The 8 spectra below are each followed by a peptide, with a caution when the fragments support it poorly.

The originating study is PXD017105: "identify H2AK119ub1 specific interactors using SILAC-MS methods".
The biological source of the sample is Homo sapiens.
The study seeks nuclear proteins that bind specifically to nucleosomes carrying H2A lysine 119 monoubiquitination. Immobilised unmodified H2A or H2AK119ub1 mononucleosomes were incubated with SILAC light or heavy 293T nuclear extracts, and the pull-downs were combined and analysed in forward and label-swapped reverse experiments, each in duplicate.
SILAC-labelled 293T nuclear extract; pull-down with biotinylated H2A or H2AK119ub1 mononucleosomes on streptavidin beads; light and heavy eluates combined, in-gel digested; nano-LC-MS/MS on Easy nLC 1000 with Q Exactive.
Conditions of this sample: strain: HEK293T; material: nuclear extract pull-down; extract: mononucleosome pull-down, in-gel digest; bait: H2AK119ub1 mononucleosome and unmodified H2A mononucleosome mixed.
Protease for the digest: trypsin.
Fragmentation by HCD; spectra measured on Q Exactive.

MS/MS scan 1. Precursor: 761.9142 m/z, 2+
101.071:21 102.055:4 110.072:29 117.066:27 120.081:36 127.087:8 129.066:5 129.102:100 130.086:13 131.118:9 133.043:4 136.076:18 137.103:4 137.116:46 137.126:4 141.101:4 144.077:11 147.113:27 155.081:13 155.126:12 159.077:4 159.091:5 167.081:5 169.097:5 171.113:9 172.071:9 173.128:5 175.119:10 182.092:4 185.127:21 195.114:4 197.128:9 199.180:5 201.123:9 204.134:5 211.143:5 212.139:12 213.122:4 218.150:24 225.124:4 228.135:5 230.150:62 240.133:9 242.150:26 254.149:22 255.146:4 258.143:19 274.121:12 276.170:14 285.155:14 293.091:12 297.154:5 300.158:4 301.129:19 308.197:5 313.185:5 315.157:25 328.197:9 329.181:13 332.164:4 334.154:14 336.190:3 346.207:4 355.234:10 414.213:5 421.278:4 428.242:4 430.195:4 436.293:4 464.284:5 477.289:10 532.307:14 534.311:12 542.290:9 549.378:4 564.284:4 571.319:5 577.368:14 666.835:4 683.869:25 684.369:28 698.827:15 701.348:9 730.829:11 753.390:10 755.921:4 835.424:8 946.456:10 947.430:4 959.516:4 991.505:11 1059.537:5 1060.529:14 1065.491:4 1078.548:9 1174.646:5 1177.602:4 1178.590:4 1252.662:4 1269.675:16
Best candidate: [Formyl]-KPPLLNNADSVQAK
Certainty: 35%
Runners-up: K[Formyl]PPLLNNADSVQAK [30%]
Assigned peaks (top candidate): 129.10 a1, 684.37 y13(2+) isotope, 147.11 y1, 683.87 y13(2+), 218.15 y2, 254.15 b2, 101.07 imm. Q, 1269.68 y12, 1060.53 b10-18, 577.37 b5, 532.31 y5, 130.09 y1-17, 329.18 y3-17, 946.46 y9, 701.35 y7-17, 328.20 y3-18, 201.12 y2-17, 1078.55 b10, 308.20 int(PPL), 1059.54 y10, 464.28 b4, 346.21 y3, 421.28 int(PPLL), 430.20 int(DSVQ), 436.29 a4, 549.38 a5

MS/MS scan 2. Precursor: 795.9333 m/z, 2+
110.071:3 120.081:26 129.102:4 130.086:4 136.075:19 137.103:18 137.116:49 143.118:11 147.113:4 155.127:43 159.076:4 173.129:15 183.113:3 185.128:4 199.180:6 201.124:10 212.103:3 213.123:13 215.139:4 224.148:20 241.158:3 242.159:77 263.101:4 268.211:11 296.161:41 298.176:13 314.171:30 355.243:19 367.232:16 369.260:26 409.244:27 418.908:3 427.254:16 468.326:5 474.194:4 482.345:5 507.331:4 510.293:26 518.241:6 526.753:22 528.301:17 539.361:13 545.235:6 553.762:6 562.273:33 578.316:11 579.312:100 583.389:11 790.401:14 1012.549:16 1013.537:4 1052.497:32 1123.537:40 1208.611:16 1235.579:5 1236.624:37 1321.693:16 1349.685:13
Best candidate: SLR[Label:13C(6)15N(4)]PDPNFDALISK[Label:13C(6)15N(2)]
Certainty: 99%
Assigned peaks: 579.31 b5, 242.16 y2, 137.12 y1-18, 155.13 y1, 1123.54 b10, 1236.62 b11, 562.27 b10(2+), 1052.50 b9, 120.08 imm. F, 526.75 b9(2+), 224.15 y2-18, 355.24 y3, 1012.55 y9, 367.23 b3, 173.13 a2, 790.40 b7, 539.36 y5, 201.12 b2, 518.24 b9-17(2+), 545.24 int(PNFDA), 553.76 b10-17(2+), 468.33 y4, 185.13 int(AL), 263.10 int(FD), 474.19 int(DPNF), 212.10 int(PN), 183.11 b2-18

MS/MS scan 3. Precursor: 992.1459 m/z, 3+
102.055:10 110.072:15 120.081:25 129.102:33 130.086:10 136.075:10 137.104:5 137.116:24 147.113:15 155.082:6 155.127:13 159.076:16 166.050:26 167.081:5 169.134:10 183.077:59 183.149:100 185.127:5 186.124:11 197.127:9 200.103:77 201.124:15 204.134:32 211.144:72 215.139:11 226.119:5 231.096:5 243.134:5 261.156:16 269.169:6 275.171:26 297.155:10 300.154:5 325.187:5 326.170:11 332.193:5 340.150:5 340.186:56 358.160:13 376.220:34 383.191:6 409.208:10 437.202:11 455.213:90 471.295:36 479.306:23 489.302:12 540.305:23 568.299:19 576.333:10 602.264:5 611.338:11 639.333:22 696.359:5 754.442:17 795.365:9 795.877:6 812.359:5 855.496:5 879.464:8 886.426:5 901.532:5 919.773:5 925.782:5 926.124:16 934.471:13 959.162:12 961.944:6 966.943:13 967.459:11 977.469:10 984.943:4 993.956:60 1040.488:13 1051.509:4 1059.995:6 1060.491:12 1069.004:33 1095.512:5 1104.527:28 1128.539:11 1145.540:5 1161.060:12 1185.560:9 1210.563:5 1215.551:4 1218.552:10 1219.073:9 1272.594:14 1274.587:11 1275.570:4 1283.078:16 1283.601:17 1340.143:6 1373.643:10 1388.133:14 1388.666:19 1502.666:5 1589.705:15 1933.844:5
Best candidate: AQPLEDLAGFTELSETSGH[Carbamidomethyl]TQESLTAGK
Certainty: 65%
Assigned peaks: 455.21 int(PLED), 200.10 b2, 183.08 b2-17, 340.19 int(PLE), 471.30 y5-18, 376.22 y4, 129.10 y1-18, 1069.00 y20(2+), 204.13 y2, 1104.53 y21(2+), 275.17 y3, 120.08 imm. F, 639.33 int(PLEDLA), 568.30 int(PLEDL), 1283.08 y24(2+), 147.11 y1, 110.07 imm. H, 1272.59 b12, 358.16 int(LED), 934.47 y9, 966.94 y18(2+), 1040.49 y19(2+), 1161.06 y22(2+), 1060.49 y20-17(2+), 489.30 y5, 1274.59 y24-17(2+), 186.12 y2-18, 102.06 imm. E, 576.33 y6, 1373.64 y13, 297.16 b3, 130.09 y1-17, 795.37 y15(2+), 1060.00 y20-18(2+), 1095.51 y21-18(2+), 340.15 int(LED-18), 925.78 y26(3+), 300.15 int(DLA)

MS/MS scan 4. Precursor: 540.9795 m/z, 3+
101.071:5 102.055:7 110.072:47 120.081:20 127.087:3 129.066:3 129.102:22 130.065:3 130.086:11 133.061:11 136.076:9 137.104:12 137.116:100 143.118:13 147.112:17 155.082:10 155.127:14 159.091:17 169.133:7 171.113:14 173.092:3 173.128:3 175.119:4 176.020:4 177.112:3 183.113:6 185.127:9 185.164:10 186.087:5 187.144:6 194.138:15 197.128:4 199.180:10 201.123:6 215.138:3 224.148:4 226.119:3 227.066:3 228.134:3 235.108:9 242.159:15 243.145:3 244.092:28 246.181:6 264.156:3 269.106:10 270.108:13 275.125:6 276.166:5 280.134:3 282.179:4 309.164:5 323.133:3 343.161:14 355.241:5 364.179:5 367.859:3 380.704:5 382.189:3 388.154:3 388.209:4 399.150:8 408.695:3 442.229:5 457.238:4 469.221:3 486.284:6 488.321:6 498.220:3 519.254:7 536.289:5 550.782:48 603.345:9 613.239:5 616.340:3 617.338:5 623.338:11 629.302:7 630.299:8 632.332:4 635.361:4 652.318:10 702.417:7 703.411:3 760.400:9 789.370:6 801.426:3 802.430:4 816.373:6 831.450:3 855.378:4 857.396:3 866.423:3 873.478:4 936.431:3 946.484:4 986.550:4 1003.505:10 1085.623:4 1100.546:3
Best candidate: GK[Label:13C(6)15N(2)]DQVVILHHMLSK[Label:13C(6)15N(2)]
Certainty: 99%
Assigned peaks: 137.12 y1-18, 110.07 imm. H, 194.14 b2, 242.16 y2, 155.13 y1, 623.34 y5, 760.40 y6, 486.28 y4, 617.34 b6-18, 101.07 imm. Q, 309.16 b3, 355.24 y3, 536.29 b5, 380.70 y6(2+), 224.15 y2-18, 986.55 y8, 635.36 b6, 873.48 y7, 1085.62 y9, 177.11 b2-17

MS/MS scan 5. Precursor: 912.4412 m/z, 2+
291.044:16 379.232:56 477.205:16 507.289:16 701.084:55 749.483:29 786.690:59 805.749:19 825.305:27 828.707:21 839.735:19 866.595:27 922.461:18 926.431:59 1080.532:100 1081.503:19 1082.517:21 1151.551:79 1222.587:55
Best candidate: EAAGTTAAAGTGGATEQPPR[Label:13C(6)15N(4)]
Certainty: 90%
Assigned peaks: 1080.53 y11, 1151.55 y12, 379.23 y3, 1222.59 y13, 922.46 y9, 507.29 y4

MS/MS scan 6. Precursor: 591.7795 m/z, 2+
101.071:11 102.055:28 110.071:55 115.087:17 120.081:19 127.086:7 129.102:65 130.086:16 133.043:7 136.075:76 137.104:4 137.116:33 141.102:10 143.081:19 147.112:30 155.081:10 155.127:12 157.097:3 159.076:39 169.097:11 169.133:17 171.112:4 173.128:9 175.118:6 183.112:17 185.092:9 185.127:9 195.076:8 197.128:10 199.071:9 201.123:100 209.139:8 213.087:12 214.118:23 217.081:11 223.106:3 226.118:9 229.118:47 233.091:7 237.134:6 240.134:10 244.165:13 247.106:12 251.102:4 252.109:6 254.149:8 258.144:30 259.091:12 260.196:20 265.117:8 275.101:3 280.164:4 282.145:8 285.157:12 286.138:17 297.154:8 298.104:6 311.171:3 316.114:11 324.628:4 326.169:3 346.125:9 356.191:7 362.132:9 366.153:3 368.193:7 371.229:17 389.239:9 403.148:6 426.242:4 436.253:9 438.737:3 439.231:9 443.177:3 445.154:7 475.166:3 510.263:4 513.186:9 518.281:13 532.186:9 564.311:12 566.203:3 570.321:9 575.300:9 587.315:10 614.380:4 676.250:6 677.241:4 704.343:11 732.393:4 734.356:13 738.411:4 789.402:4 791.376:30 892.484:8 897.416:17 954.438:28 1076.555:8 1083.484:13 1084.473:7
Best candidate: VEYSE[Carbamidomethyl]EELK
Certainty: 45%
Runners-up: VEYSEE[Carbamidomethyl]ELK [25%]
Assigned peaks (top candidate): 201.12 a2, 136.08 imm. Y, 129.10 y1-18, 229.12 b2, 147.11 y1, 791.38 y6, 954.44 y7, 102.06 imm. E, 260.20 y2, 371.23 y3-18, 130.09 y1-17, 1083.48 y8, 518.28 y4, 704.34 y5, 532.19 int(SE[Carbamidomethyl]EE), 389.24 y3, 445.15 int(E[Carbamidomethyl]EE), 403.15 int(SE[Carbamidomethyl]E)

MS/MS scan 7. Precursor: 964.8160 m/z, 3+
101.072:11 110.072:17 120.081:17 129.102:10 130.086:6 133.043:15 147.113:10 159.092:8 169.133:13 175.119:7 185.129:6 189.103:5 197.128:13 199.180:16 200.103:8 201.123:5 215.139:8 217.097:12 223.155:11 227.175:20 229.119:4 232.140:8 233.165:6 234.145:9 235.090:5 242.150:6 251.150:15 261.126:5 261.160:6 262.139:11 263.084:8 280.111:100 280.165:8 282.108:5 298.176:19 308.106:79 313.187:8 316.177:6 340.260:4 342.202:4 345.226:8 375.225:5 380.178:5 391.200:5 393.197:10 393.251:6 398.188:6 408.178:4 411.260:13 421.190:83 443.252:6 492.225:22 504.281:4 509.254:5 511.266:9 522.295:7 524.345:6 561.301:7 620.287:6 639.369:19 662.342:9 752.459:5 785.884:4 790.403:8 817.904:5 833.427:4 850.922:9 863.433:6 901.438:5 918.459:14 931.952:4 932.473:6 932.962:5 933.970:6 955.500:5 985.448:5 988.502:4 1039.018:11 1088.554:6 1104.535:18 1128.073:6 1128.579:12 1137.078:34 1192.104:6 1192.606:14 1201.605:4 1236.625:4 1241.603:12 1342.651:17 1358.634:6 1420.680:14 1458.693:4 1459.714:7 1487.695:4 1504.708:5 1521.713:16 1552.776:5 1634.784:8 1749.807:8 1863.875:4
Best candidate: C[Carbamidomethyl]FLAQPVTLLDIYTH[Oxidation]WQQTSELGR
Certainty: 35%
Assigned peaks: 280.11 a2, 421.19 b3, 308.11 b2, 1137.08 y19(2+), 492.23 b4, 227.18 int(LL), 298.18 int(PVT), 639.37 int(PVTLLD), 1104.54 y9, 110.07 imm. H, 120.08 imm. F, 199.18 int(LL-28), 1521.71 y12, 133.04 a1, 1192.61 y20-17(2+), 918.46 y8, 411.26 int(PVTL), 169.13 int(PV-28), 197.13 int(PV), 1241.60 b11-17, 1128.58 y19-17(2+), 101.07 imm. Q, 1039.02 y17(2+), 393.20 a3, 662.34 y6, 1749.81 y14, 1634.78 y13, 159.09 imm. W, 200.10 int(AQ), 345.23 y3, 280.17 int(PVT-18), 313.19 int(LAQ), 215.14 int(TL), 232.14 y2, 790.40 y7, 175.12 y1, 561.30 y5, 233.17 int(FL-28), 524.35 int(PVTLL), 1088.55 y18(2+), 185.13 int(LA), 620.29 b5, 261.16 int(FL), 443.25 int(TLLD), 1358.63 y11, 1128.07 y19-18(2+), 1192.10 y20-18(2+), 201.12 int(VT), 817.90 y13(2+), 901.44 y8-17, 229.12 int(LD), 988.50 y16(2+), 931.95 y15(2+), 1236.63 y21(2+), 342.20 int(LLD)

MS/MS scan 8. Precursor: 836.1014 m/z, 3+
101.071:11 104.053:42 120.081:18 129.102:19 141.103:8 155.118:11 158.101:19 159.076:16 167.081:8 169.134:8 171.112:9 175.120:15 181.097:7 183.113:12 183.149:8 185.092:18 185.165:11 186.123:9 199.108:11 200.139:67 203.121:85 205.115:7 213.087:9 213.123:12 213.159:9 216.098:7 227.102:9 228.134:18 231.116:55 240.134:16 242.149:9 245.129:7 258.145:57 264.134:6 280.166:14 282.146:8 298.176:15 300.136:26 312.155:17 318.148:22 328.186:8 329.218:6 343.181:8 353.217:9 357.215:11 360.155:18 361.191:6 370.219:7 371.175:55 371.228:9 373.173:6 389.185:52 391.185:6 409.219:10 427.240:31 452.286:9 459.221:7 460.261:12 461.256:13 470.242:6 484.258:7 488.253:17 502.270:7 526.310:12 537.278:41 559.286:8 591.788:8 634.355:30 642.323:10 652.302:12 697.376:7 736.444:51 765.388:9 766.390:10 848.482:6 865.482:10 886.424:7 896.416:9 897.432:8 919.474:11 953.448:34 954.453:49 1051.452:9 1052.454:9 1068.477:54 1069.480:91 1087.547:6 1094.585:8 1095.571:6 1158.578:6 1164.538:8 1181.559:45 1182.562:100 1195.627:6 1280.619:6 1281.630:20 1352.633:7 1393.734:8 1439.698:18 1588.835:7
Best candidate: NIPSIFNTPEPTTTQEPLVGSQK[Label:13C(6)15N(2)]
Certainty: 85%
Assigned peaks: 200.14 a2, 736.44 y7, 427.24 y4, 120.08 imm. F, 228.13 b2, 526.31 y5, 101.07 imm. Q, 865.48 y8, 1393.73 y13, 1094.59 y10, 697.38 y13(2+), 205.12 y4-18(2+), 370.22 y3, 1195.63 y11